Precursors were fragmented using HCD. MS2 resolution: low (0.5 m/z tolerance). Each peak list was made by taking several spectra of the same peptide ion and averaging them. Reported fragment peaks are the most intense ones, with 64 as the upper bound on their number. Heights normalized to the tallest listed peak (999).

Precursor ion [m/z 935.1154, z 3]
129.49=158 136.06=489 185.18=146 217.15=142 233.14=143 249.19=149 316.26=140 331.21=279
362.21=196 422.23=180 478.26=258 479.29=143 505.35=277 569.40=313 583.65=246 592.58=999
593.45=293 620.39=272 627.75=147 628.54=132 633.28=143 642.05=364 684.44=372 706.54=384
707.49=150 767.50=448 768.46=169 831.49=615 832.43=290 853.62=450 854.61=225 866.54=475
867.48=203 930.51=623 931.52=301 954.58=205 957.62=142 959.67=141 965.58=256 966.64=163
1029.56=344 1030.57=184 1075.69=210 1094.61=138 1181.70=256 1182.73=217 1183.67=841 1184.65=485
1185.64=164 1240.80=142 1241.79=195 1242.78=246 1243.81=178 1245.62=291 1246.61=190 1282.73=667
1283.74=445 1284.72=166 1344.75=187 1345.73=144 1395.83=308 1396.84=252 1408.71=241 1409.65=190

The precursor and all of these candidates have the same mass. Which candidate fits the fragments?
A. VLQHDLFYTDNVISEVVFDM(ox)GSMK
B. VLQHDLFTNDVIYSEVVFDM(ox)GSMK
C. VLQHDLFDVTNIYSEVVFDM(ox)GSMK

Answer: B
Matched b and y fragment ions: 11 for A, 18 for B and 15 for C.

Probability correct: 0.90
Next best: VLQHDLFTNDVIYSEVVFDMGSM(ox)K, 0.10
Annotation for the leading candidate: b10^2 at 592.58, b10 at 1183.67, b11 at 1282.73, y8 at 930.51, y7 at 831.49, immonium Y at 136.06, b10 isotope at 1184.65, b7 at 853.62, b11 isotope at 1283.74, b6 at 706.54, y6 at 684.44, b11^2 at 642.05, y9 at 1029.56, y5 at 569.40, b12 at 1395.83, y8 isotope at 931.52, y11 at 1245.62, y7 isotope at 832.43, b12 isotope at 1396.84, y12 at 1408.71, b7 isotope at 854.61, b8 at 954.58, y11 isotope at 1246.61, y12 isotope at 1409.65, y9 isotope at 1030.57, y4 at 422.23, b6 isotope at 707.49, a2 at 185.18